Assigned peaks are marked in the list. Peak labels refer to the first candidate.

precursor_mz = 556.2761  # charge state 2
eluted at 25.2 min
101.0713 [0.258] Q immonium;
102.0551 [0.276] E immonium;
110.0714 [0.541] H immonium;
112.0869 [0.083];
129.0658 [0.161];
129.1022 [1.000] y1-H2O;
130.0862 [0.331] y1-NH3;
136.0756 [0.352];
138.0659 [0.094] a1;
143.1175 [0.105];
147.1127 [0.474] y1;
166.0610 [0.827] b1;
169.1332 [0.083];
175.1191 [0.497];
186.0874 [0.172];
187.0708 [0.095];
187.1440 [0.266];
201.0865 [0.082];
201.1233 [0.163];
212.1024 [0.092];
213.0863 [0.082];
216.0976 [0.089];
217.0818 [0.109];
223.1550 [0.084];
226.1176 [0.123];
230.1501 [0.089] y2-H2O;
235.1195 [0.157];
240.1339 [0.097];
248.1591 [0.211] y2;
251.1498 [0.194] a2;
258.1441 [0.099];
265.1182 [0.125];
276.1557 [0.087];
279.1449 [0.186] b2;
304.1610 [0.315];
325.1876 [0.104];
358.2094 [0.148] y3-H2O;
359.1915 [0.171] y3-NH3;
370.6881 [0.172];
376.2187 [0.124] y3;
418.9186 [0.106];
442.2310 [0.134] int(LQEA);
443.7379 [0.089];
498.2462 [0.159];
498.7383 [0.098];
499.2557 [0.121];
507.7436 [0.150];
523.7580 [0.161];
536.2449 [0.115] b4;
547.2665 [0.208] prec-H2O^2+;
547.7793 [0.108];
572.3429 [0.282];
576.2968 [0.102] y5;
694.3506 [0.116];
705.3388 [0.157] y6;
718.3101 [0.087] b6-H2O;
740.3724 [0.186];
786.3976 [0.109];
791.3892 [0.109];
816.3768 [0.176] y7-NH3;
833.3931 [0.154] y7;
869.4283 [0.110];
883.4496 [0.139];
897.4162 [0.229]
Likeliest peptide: [+27.9949]-HLQEAEQTK [probable]
Mods: formylation on the N-terminus
Molecular formula: C46H74N14O18
Mass error: +6.4 ppm
Protein match: Importin-9 (IPO9, Q96P70)
Position in protein: 428-436
Order not shown by the fragments: A5-E6

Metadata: The specimen is from Homo sapiens. Protease used: trypsin. Recorded with HCD fragmentation (instrument: Q Exactive Plus).